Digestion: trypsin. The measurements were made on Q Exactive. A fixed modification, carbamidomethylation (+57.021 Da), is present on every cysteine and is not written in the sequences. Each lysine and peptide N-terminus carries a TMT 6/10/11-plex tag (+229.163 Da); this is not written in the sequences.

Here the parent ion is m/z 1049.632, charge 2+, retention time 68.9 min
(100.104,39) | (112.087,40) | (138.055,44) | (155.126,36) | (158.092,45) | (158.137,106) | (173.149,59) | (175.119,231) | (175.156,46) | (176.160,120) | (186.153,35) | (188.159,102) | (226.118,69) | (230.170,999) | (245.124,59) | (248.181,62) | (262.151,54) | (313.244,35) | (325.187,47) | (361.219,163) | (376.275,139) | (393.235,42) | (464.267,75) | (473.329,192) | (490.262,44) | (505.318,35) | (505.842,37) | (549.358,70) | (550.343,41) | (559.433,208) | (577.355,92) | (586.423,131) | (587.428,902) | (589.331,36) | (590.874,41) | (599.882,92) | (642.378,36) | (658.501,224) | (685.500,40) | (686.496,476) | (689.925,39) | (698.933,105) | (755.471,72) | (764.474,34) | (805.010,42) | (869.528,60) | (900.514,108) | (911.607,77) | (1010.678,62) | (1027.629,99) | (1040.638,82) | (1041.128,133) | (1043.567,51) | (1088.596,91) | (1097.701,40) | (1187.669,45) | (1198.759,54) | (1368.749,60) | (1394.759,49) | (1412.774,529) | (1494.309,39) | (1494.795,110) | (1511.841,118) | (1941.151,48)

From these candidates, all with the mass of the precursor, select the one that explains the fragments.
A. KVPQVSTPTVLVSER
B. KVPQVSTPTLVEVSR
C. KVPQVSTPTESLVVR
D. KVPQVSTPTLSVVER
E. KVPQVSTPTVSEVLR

B fits best.

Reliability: secure
Interpreted peaks: {"112.087": "R-NH3 immonium", "158.092": "y1-NH3", "175.119": "y1", "226.118": "internal PQ", "230.170": "cleaved tag", "245.124": "y2-NH3", "262.151": "y2", "325.187": "internal VPQ", "361.219": "y3", "490.262": "y4", "559.433": "a1", "587.428": "b1", "589.331": "y5", "590.874": "b7-H2O^2+", "599.882": "b7^2+", "658.501": "a2", "686.496": "b2", "689.925": "b9-H2O^2+", "698.933": "b9^2+", "755.471": "b10^2+", "805.010": "b11^2+", "869.528": "b12^2+", "900.514": "y8", "911.607": "b4", "1010.678": "b5", "1040.638": "precursor-H2O^2+", "1041.128": "precursor-NH3^2+", "1088.596": "y10", "1097.701": "b6", "1187.669": "y11", "1198.759": "b7", "1394.759": "y13-H2O", "1412.774": "y13", "1511.841": "y14"}